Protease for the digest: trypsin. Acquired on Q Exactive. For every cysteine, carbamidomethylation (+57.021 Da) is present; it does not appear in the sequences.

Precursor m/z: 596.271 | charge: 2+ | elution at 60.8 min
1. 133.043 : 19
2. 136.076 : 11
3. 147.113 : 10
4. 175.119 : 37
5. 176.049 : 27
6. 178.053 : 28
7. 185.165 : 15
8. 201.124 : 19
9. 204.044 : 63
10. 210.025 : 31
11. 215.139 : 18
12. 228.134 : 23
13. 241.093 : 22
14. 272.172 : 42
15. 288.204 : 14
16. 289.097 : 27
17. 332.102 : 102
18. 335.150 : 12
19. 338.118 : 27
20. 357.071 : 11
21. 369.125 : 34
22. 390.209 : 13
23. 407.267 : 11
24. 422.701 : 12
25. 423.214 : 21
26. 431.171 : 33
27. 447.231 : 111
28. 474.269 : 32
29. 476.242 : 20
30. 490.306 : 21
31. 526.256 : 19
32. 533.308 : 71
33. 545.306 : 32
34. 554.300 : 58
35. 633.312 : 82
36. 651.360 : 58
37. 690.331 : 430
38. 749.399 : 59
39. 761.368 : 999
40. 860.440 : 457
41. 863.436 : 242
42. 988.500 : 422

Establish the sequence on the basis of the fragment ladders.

The precursor sits at m/z 596.271 with charge 2+, so the neutral mass is 1190.527 Da.

y series from the C-terminal end, starting value H2O + H+ (19.018):
y1 175.119: +156.101 = R
y3 390.209: +215.090 = a mass that would fit N + T, or Q + S
y4 447.231: +57.022 = G
y5 633.312: +186.081 = W
y6 690.331: +57.019 = G
y7 761.368: +71.037 = A
y8 860.440: +99.072 = V
y9 988.500: +128.060 = Q
Subtract the last y ion from the whole peptide (MH+): 203.03 = C(+57.02) with the terminal +43.01

b ions read from the N-terminal end; the starting point is a proton (1.007):
b1 204.044: +203.037 = C(+57.02) with the terminal +43.01
b2 332.102: +128.058 = Q
b3 431.171: +99.069 = V

Partial sequence: (+43.01)-CQVAGWG<215.090>R.

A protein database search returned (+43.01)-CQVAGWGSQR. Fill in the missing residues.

215.090: SQ, 215.091 by calculation
Peptide mass: 1190.525 Da (calculated).

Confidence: 90%
Marked peaks:
133.043: C(cam) immonium
175.119: y1+
176.049: a1+
204.044: b1+
228.134: QV internal
332.102: b2+
390.209: y3+
431.171: b3+
447.231: y4+
633.312: y5+
690.331: y6+
761.368: y7+
860.440: y8+
988.500: y9+